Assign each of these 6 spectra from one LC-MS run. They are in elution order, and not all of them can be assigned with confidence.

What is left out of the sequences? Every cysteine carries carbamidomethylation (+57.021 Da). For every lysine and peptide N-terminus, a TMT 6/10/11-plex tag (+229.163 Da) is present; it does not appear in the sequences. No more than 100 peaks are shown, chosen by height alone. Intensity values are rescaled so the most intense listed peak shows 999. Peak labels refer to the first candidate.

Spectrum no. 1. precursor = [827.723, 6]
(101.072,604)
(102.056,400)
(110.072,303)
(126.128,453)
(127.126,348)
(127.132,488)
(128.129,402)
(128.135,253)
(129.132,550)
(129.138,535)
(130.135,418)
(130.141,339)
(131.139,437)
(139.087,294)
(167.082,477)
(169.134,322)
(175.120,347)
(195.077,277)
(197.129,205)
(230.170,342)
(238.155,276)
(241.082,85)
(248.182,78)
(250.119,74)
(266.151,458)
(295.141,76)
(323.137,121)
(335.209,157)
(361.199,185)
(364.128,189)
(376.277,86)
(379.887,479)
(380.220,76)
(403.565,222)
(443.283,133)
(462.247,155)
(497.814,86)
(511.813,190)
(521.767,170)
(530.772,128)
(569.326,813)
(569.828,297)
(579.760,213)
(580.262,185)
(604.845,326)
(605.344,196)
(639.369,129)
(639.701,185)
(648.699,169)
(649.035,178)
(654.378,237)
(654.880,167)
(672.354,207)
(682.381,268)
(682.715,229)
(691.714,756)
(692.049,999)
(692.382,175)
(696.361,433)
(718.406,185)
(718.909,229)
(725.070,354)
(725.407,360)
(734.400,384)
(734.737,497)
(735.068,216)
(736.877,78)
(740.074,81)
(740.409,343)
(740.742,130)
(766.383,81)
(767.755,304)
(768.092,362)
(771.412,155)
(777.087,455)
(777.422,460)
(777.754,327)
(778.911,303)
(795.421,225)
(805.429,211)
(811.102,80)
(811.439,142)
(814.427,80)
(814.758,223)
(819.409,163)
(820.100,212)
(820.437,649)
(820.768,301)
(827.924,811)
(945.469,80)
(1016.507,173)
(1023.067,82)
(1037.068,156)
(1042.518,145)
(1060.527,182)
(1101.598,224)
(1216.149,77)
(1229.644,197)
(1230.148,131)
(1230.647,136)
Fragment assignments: 175.120 (y1 +R), 361.199 (y2 +W), 462.247 (y3 +T), 696.361 (y5 +PH), 579.760 (y9 2+), 443.283 (b5 2+), 511.813 (b6 2+ +H), 569.326 (b7 2+ +D), 379.887 (b7 3+), 604.845 (b8 2+ +A), 403.565 (b8 3+), 654.378 (b9 2+ +V), 718.406 (b10 2+ +Q), 648.699 (b15 3+), 1037.068 (b16 2+ +E), 691.714 (b16 3+), 734.400 (b17 3+ +Q), 777.087 (b18 3+ +Q), 1229.644 (b19 2+ +E), 820.100 (b19 3+), 1060.527 (y9-H3PO4), 530.772 (y9-H3PO4 2+), 364.128 (internal PVS[Phospho]), 101.072 (imm Q), 102.056 (imm E), 110.072 (imm H), 230.170 (cleaved tag), 126.128 (tag reporter), 127.126 (tag reporter), 127.132 (tag reporter), 128.129 (tag reporter), 128.135 (tag reporter), 129.132 (tag reporter), 129.138 (tag reporter), 130.135 (tag reporter), 130.141 (tag reporter), 131.139 (tag reporter), 380.220 (b7 3+ isotope), 569.828 (b7 2+ isotope), 580.262 (y9 2+ isotope), 605.344 (b8 2+ isotope), 649.035 (b15 3+ isotope), 654.880 (b9 2+ isotope), 692.049 (b16 3+ isotope), 692.382 (b16 3+ 2nd isotope), 718.909 (b10 2+ isotope), 734.737 (b17 3+ isotope), 735.068 (b17 3+ 2nd isotope), 777.422 (b18 3+ isotope), 777.754 (b18 3+ 2nd isotope), 1230.148 (b19 2+ isotope), 1230.647 (b19 2+ 2nd isotope)
Match: KGPGSHDAVQPRPSAEQQEPVS[Phospho]PVVS[Phospho]PQQS[Phospho]PPTS[Phospho]PHTWR
Confidence: 0.90
Close rivals: KGPGSHDAVQPRPSAEQQEPVS[Phospho]PVVS[Phospho]PQQS[Phospho]PPT[Phospho]SPHTWR - 0.05
Bond coverage: 16 of 38; Source protein: RalBP1-associated Eps domain-containing protein 1 (Reps1, O54916); Organism: Mus musculus; Precursor neutral mass: 4960.294 Da

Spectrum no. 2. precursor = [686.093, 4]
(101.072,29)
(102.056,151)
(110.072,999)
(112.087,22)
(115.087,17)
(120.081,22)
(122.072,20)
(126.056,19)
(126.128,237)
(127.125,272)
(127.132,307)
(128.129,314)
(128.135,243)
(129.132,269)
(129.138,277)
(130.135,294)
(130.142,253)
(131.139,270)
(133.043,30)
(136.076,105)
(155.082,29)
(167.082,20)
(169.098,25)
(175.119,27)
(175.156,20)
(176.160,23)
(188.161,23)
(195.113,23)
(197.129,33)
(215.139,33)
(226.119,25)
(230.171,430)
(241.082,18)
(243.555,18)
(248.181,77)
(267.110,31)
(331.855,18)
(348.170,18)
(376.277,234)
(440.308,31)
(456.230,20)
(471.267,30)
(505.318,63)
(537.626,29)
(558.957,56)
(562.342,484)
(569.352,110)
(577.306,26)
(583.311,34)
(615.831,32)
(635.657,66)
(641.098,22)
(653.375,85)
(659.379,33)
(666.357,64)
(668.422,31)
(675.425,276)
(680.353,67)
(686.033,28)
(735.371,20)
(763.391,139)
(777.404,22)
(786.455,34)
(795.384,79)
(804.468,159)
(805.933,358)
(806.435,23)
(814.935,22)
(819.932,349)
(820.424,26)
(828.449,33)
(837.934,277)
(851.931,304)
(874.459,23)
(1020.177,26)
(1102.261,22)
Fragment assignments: 376.277 (y1 +K), 505.318 (y2 +E), 562.342 (y3 +G), 675.425 (y4 +I), 804.468 (y5 +E), 471.267 (y6 2+ +H), 440.308 (b2 +PI), 569.352 (b3 +E), 668.422 (b4 +V), 828.449 (b5 +C), 786.455 (y5-H2O), 795.384 (b11-H3PO4 2+), 851.931 (b12-H3PO4 2+), 267.110 (internal HE), 102.056 (imm E), 110.072 (imm H), 112.087 (imm R-NH3), 133.043 (imm C(cam)), 136.076 (imm Y), 230.171 (cleaved tag), 126.128 (tag reporter), 127.125 (tag reporter), 127.132 (tag reporter), 128.129 (tag reporter), 128.135 (tag reporter), 129.132 (tag reporter), 129.138 (tag reporter), 130.135 (tag reporter), 130.142 (tag reporter), 131.139 (tag reporter)
Match: PIEVCM[Oxidation]YREPS[Phospho]LHEIGEK
Confidence: 0.98
Close rivals: none
Bond coverage: 10 of 17; Source protein: Fibroblast growth factor 12 (Fgf12, P61329); Organism: Mus musculus; Precursor neutral mass: 2740.343 Da

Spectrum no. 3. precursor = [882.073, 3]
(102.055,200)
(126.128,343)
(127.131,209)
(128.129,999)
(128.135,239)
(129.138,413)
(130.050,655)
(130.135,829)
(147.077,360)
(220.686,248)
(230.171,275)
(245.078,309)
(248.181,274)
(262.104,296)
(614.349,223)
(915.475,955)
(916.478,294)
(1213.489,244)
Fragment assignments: 147.077 (y1 +Q), 262.104 (y2 +D), 614.349 (b3 +QQQ), 915.475 (b6 +VSD), 245.078 (y2-NH3), 102.055 (imm E), 230.171 (cleaved tag), 126.128 (tag reporter), 127.131 (tag reporter), 128.129 (tag reporter), 128.135 (tag reporter), 129.138 (tag reporter), 130.135 (tag reporter), 916.478 (b6 isotope)
Match: QQQVSDVASSGVVS[Phospho]LDEDEVDQ with an M+1 precursor
Confidence: 0.25
Close rivals: QQQVSDVASS[Phospho]GVVSLDEDEVDQ with an M+1 precursor - 0.20; QQQVSDVAS[Phospho]SGVVSLDEDEVDQ with an M+1 precursor - 0.15
Precursor neutral mass: 2643.197 Da (M+1 peak)

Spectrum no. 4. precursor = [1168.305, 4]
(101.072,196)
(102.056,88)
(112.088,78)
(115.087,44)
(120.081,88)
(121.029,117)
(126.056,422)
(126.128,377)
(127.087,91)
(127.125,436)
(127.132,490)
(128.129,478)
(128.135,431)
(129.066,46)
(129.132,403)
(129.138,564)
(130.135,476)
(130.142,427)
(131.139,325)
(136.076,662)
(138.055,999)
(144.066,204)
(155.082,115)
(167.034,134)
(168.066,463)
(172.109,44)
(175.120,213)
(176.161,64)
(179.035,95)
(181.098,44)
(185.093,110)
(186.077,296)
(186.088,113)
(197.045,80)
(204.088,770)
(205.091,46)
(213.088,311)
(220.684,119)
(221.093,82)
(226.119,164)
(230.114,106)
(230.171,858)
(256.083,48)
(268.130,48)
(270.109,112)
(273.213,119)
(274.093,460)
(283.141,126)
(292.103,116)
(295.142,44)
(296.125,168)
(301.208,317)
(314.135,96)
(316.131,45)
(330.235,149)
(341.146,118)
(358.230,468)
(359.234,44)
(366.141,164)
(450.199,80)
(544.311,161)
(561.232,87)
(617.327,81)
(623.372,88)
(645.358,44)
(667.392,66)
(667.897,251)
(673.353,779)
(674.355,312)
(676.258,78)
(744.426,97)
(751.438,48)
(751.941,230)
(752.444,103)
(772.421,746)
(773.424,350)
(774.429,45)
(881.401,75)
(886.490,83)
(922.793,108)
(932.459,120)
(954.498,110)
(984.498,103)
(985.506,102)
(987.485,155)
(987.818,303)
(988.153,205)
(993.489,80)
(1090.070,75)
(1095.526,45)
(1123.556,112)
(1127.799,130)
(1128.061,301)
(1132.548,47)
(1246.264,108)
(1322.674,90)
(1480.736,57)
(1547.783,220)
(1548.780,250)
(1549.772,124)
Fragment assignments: 175.120 (y1 +R), 358.230 (b1 +Q), 544.311 (b2 +W), 673.353 (b3 +E), 772.421 (b4 +V), 984.498 (b6 +PD), 330.235 (a1), 645.358 (a3), 744.426 (a4), 296.125 (internal PDT-H2O), 314.135 (internal PDT), 101.072 (imm Q), 102.056 (imm E), 112.088 (imm R-NH3), 136.076 (imm Y), 230.171 (cleaved tag), 126.128 (tag reporter), 127.125 (tag reporter), 127.132 (tag reporter), 128.129 (tag reporter), 128.135 (tag reporter), 129.132 (tag reporter), 129.138 (tag reporter), 130.135 (tag reporter), 130.142 (tag reporter), 131.139 (tag reporter), 359.234 (b1 isotope), 674.355 (b3 isotope), 773.424 (b4 isotope), 774.429 (b4 2nd isotope), 985.506 (b6 isotope)
Match: QWEVPDTASECDSLNSSSGRKPSPPSSLEM[Oxidation]Y[Phospho]QTLSSR with an M+2 precursor
Confidence: 0.25
Close rivals: QWEVPDT[Phospho]ASECDSLNSSSGRKPSPPSSLEM[Oxidation]YQTLSSR with an M+2 precursor - 0.10; QWEVPDTASECDSLNSSSGRKPS[Phospho]PPSSLEM[Oxidation]YQTLSSR with an M+2 precursor - 0.05
Precursor neutral mass: 4669.191 Da (M+2 peak)

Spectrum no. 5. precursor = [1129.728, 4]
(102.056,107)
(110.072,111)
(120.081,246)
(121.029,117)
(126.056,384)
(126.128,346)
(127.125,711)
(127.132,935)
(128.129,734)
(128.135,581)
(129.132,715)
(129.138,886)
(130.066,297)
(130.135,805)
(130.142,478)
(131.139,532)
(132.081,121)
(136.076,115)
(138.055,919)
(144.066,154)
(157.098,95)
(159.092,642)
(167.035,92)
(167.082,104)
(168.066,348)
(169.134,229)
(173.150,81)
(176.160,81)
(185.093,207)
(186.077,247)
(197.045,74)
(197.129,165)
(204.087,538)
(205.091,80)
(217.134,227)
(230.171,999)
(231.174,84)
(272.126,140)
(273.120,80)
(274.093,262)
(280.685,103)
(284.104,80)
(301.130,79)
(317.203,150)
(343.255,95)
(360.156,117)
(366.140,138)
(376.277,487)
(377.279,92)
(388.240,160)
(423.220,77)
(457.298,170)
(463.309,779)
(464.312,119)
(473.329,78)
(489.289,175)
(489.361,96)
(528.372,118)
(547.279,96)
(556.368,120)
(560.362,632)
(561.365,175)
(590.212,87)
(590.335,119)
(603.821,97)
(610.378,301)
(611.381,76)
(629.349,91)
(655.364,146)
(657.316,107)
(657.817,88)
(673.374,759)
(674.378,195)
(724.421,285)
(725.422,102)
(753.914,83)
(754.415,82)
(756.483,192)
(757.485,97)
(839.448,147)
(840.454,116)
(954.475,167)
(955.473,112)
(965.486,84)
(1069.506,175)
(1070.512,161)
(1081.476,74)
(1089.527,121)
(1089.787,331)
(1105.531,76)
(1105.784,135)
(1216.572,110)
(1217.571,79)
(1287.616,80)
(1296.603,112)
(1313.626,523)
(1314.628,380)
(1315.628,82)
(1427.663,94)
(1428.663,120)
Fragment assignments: 376.277 (y1 +K), 463.309 (y2 +S), 610.378 (y3 +F), 724.421 (y4 +N), 839.448 (y5 +D), 954.475 (y6 +D), 1069.506 (y7 +D), 1216.572 (y8 +F), 1313.626 (y9 +P), 657.316 (y9 2+), 1427.663 (y10 +N), 317.203 (b1 +S), 388.240 (b2 +A), 489.289 (b3 +T), 590.335 (b4 +T), 1296.603 (y9-NH3), 673.374 (b5-H3PO4), 1081.476 (b9-H2O), 360.156 (internal PFD), 590.212 (internal PFDDD), 102.056 (imm E), 120.081 (imm F), 159.092 (imm W), 230.171 (cleaved tag), 126.128 (tag reporter), 127.125 (tag reporter), 127.132 (tag reporter), 128.129 (tag reporter), 128.135 (tag reporter), 129.132 (tag reporter), 129.138 (tag reporter), 130.135 (tag reporter), 130.142 (tag reporter), 131.139 (tag reporter), 231.174 (cleaved tag isotope), 377.279 (y1 isotope), 464.312 (y2 isotope), 611.381 (y3 isotope), 657.817 (y9 2+ isotope), 674.378 (b5-H3PO4 isotope), 725.422 (y4 isotope), 840.454 (y5 isotope), 955.473 (y6 isotope), 1070.512 (y7 isotope), 1217.571 (y8 isotope), 1314.628 (y9 isotope), 1315.628 (y9 2nd isotope), 1428.663 (y10 isotope)
Match: SATTT[Phospho]PSGSPRTSQQNVS[Phospho]NAS[Phospho]EGSTWNPFDDDNFSK
Confidence: 0.30
Close rivals: SATTT[Phospho]PSGSPRTSQQNVS[Phospho]NASEGS[Phospho]TWNPFDDDNFSK - 0.30; SATTT[Phospho]PSGSPRTSQQNVSNAS[Phospho]EGS[Phospho]TWNPFDDDNFSK - 0.20
Precursor neutral mass: 4514.883 Da

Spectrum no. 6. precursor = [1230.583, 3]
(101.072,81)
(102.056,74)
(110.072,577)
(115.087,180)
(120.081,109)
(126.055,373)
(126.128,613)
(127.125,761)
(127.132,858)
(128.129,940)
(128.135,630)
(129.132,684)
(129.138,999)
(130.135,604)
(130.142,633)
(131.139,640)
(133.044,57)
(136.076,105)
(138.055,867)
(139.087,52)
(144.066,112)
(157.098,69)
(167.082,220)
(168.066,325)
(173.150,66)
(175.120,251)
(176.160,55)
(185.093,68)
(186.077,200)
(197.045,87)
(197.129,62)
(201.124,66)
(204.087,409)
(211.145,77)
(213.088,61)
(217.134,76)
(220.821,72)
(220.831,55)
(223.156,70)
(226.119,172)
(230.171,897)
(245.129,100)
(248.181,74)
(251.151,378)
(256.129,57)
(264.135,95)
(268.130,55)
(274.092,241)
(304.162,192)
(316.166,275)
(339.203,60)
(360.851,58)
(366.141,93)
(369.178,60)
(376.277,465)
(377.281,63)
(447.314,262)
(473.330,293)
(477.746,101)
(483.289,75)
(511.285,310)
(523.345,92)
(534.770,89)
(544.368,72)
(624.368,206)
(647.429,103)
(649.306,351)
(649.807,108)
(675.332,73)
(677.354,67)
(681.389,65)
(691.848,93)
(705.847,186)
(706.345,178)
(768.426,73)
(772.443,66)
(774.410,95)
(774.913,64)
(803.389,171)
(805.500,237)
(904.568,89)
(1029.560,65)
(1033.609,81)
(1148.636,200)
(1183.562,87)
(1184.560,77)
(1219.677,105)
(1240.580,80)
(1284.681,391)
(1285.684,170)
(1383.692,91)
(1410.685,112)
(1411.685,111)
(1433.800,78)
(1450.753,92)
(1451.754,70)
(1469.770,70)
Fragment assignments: 175.120 (y1 +R), 304.162 (y2 +E), 675.332 (y5 +ELE), 803.389 (y6 +Q), 1029.560 (y8 +LI), 1284.681 (y11 +PSA), 511.285 (b3 +SGH), 624.368 (b4 +L), 681.389 (b5 +G), 768.426 (b6 +S), 477.746 (b8 2+ +GE), 534.770 (b10 2+ +GG), 1183.562 (b11 +N[Deamidated]), 1240.580 (b12 +G), 649.306 (b13 2+ +G), 1410.685 (b14 +L), 705.847 (b14 2+), 677.354 (y12-H2O 2+), 1450.753 (y13-H2O), 774.410 (y14-H2O 2+), 483.289 (a3), 256.129 (internal PSA), 316.166 (internal PFA), 369.178 (internal PSPS), 101.072 (imm Q), 102.056 (imm E), 110.072 (imm H), 120.081 (imm F), 133.044 (imm C(cam)), 230.171 (cleaved tag), 126.128 (tag reporter), 127.125 (tag reporter), 127.132 (tag reporter), 128.129 (tag reporter), 128.135 (tag reporter), 129.132 (tag reporter), 129.138 (tag reporter), 130.135 (tag reporter), 130.142 (tag reporter), 131.139 (tag reporter), 649.807 (b13 2+ isotope), 706.345 (b14 2+ isotope), 774.913 (y14-H2O 2+ isotope), 1184.560 (b11 isotope), 1285.684 (y11 isotope), 1411.685 (b14 isotope), 1451.754 (y13-H2O isotope)
Match: SGHLGSGEGGN[Deamidated]GGLPFAACS[Phospho]PPSPSALIQELEER with an M+1 precursor
Confidence: 0.90
Close rivals: none
Bond coverage: 16 of 33; Source protein: Leucine zipper putative tumor suppressor 3 (Lzts3, A2AHG0); Organism: Mus musculus; Precursor neutral mass: 3688.727 Da (M+1 peak)

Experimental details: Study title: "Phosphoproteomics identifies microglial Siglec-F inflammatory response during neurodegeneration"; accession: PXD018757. Source organism: Mus musculus. Recorded for this sample: method: TMT labelled, phosphopeptide enrichment, LC-MS/MS. Enzyme: trypsin. These are HCD spectra.